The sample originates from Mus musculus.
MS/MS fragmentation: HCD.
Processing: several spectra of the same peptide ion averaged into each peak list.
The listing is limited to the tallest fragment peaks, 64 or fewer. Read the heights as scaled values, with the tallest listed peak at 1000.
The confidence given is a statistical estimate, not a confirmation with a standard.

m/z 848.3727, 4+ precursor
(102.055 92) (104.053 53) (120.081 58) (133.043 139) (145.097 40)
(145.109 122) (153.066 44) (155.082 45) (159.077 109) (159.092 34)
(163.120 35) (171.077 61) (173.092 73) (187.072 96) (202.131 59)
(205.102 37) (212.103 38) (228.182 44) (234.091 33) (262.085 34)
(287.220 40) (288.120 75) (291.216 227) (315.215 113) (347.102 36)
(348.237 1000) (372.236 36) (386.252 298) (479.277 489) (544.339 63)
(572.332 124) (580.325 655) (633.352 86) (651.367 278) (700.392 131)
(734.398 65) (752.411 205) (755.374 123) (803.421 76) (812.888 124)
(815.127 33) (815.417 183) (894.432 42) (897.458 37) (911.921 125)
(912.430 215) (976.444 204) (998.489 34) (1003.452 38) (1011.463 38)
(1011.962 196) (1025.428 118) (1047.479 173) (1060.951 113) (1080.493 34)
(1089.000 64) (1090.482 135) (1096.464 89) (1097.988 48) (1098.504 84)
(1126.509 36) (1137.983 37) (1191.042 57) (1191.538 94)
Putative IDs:
1. [iTRAQ4plex]-GLAWQDC[Carbamidomethyl]DFK[iTRAQ4plex]DS[Phospho]EEAATGEC[Carbamidomethyl]TATMGK[iTRAQ4plex], 0.99
Modified residues: an iTRAQ 4-plex tag on the N-terminus, carbamidomethylation on C7, an iTRAQ 4-plex tag on K10, phosphorylation on S12, carbamidomethylation on C20 and an iTRAQ 4-plex tag on K26
Molecular formula: C130[13C]9H217N35[15N]3O52PS3
Bond coverage: 19 of 25
Order taken from the database: C7-D8, F9-K10, S12-E14, G18-C20
Annotated peaks:
(102.055 92) [imm E] (104.053 53) [imm M] (120.081 58) [imm F] (133.043 139) [imm C(cam)] (145.097 40) [AT-28 internal]
(145.109 122) [tag ion] (153.066 44) [n/a] (155.082 45) [AT-18 internal] (159.077 109) [TG internal] (159.092 34) [imm W]
(163.120 35) [n/a] (171.077 61) [n/a] (173.092 73) [AT internal] (187.072 96) [GE internal] (202.131 59) [b1]
(205.102 37) [n/a] (212.103 38) [n/a] (228.182 44) [n/a] (234.091 33) [C[Carbamidomethyl]T-28 internal] (262.085 34) [C[Carbamidomethyl]T internal]
(287.220 40) [a2] (288.120 75) [TGE internal] (291.216 227) [y1] (315.215 113) [b2] (347.102 36) [GEC[Carbamidomethyl] internal]
(348.237 1000) [y2] (372.236 36) [n/a] (386.252 298) [b3] (479.277 489) [y3] (544.339 63) [a4]
(572.332 124) [b4] (580.325 655) [y4] (633.352 86) [y5-18] (651.367 278) [y5] (700.392 131) [b5]
(734.398 65) [y6-18] (752.411 205) [y6] (755.374 123) [b10^2+] (803.421 76) [n/a] (812.888 124) [b11^2+]
(815.127 33) [n/a] (815.417 183) [b6] (894.432 42) [y7-18] (897.458 37) [n/a] (911.921 125) [b13-98^2+]
(912.430 215) [b13-98^2+ isotope] (976.444 204) [b14-98^2+] (998.489 34) [n/a] (1003.452 38) [n/a] (1011.463 38) [n/a]
(1011.962 196) [b15-98^2+] (1025.428 118) [b14^2+] (1047.479 173) [b16-98^2+] (1060.951 113) [b15^2+] (1080.493 34) [y9-18]
(1089.000 64) [n/a] (1090.482 135) [b8] (1096.464 89) [b16^2+] (1097.988 48) [n/a] (1098.504 84) [y9]
(1126.509 36) [b18-98^2+] (1137.983 37) [b17-18^2+] (1191.042 57) [b19-98^2+] (1191.538 94) [b19-98^2+ isotope]